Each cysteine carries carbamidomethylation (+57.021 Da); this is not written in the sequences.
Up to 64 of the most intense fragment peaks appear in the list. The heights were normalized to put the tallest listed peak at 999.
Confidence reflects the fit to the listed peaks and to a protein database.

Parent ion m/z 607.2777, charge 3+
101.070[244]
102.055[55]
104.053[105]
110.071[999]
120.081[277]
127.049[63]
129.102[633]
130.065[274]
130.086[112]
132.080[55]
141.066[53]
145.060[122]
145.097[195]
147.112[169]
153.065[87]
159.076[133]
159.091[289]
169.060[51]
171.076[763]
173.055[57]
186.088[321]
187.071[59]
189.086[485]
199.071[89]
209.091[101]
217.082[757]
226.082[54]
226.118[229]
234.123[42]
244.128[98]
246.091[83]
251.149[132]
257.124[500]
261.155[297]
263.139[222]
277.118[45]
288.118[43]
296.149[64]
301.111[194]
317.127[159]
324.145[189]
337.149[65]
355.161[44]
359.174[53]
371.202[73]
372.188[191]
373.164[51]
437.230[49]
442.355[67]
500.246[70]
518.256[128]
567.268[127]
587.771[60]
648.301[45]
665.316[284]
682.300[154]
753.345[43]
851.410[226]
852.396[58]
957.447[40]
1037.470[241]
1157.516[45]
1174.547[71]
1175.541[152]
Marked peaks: 101.070 -> immonium Q; 102.055 -> immonium E; 104.053 -> immonium M; 110.071 -> immonium H; 120.081 -> immonium F; 129.102 -> y1-H2O+; 130.086 -> y1-NH3+; 147.112 -> y1+; 159.076 -> int(DA-CO); 159.091 -> immonium W; 186.088 -> int(AN); 187.071 -> int(DA); 189.086 -> a2+; 199.071 -> b2-H2O+; 217.082 -> b2+; 244.128 -> y2-NH3+; 246.091 -> int(NM); 251.149 -> int(LH); 261.155 -> y2+; 277.118 -> int(FE); 288.118 -> b3+; 296.149 -> int(HW-CO); 301.111 -> int(DAN); 317.127 -> int(ANM); 324.145 -> int(HW); 359.174 -> int(NML); 371.202 -> y3-H2O+; 372.188 -> y3-NH3+; 373.164 -> int(WW); 437.230 -> int(LHW); 500.246 -> y4-H2O+; 518.256 -> y4+; 587.771 -> y8++; 648.301 -> y5-NH3+; 665.316 -> y5+; 851.410 -> y6+; 1037.470 -> y7+; 1157.516 -> y8-NH3+; 1174.547 -> y8+
Leading candidate: TDANMLHWWFEQNK, confident
Modifications: none
Chemical formula: C83H114N22O23S
Calculated mass: 1818.8148 Da
Observed mass: 1818.811 Da
Residues whose order the peaks leave open: T1-D2, N4-L6, E11-Q12

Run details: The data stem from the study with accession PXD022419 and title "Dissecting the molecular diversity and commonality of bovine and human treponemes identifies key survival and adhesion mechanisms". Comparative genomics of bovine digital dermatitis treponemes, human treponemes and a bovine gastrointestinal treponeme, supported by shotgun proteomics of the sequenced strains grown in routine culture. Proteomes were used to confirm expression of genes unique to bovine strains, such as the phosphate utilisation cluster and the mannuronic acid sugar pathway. Recorded for this sample: material: cell pellet. Digest: trypsin. Measured on Q Exactive.